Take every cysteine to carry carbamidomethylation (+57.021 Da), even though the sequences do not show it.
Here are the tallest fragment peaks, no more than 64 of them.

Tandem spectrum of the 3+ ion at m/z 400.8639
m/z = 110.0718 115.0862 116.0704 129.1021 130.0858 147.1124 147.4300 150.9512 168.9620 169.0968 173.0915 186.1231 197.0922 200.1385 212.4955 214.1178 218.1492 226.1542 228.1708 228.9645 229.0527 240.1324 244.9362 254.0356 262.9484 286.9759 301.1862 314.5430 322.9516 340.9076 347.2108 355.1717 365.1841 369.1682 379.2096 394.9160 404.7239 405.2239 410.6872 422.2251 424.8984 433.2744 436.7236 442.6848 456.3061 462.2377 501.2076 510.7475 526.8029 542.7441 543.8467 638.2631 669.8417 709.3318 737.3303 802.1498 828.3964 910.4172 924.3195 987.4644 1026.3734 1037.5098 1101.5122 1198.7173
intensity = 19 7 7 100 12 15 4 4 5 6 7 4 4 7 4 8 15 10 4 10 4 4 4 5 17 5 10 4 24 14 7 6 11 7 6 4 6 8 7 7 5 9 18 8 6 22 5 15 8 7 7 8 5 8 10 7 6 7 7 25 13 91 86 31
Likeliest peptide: VNDDRHVM[Oxidation]AK
Estimated confidence: 0.99
PTMs: oxidation on M8; Error: -1.5 ppm; From protein: Interleukin enhancer-binding factor 3 (ILF3, Q12906); Location: 8-17; Species: Homo sapiens; Precursor neutral mass: 1199.570 Da
Assigned peaks: 129.1021 = y1-H2O | 1037.5098 = y9-CH4SO | 1101.5122 = y9 | 987.4644 = y8 | 110.0718 = H immonium | 436.7236 = y7++ | 147.1124 = y1 | 218.1492 = y2 | 130.0858 = y1-NH3 | 365.1841 = y3 | 737.3303 = b6 | 301.1862 = y3-CH4SO | 214.1178 = b2 | 709.3318 = a6 | 369.1682 = b6++ | 200.1385 = y2-H2O | 347.2108 = y6-CH4SO++ | 542.7441 = y9-NH3++ | 379.2096 = y6++ | 404.7239 = y7-CH4SO++ | 501.2076 = internal NDDR | 197.0922 = b2-NH3 | 186.1231 = a2

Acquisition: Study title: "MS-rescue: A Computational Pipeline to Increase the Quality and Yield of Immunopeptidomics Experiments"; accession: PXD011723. The sample material stems from Homo sapiens. Measurement was carried out with no protease digestion. Instrument: Orbitrap Fusion Lumos.